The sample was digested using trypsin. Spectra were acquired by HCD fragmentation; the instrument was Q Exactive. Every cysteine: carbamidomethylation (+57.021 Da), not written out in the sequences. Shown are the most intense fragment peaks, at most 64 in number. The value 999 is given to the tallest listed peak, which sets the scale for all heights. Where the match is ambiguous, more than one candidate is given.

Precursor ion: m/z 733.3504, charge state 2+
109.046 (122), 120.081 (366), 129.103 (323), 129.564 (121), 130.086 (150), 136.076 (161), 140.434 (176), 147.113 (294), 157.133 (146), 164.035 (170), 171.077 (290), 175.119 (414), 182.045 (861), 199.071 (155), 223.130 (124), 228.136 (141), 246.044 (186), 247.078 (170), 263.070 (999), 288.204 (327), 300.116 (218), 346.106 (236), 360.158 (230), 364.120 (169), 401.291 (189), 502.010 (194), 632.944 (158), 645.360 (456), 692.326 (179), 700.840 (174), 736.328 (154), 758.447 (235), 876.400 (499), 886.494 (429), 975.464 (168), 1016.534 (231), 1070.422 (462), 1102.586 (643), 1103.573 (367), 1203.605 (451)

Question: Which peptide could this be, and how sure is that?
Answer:
1. DM[Oxidation]TSEQLDEILR	very high, 99%

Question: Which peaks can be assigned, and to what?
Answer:
  175.119 y1
  199.071 b2-CH4SO
  263.070 b2
  288.204 y2
  346.106 b3-H2O
  364.120 b3
  401.291 y3
  645.360 y5
  758.447 y6
  886.494 y7
  1102.586 y9
  1203.605 y10

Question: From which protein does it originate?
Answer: Sodium/potassium-transporting ATPase subunit alpha-2 (Atp1a2, Q6PIE5), residues 669 to 680.

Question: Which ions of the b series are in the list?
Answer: b2 and b3.

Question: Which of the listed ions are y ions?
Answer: y1, y2, y3, y5, y6, y7, y9 and y10.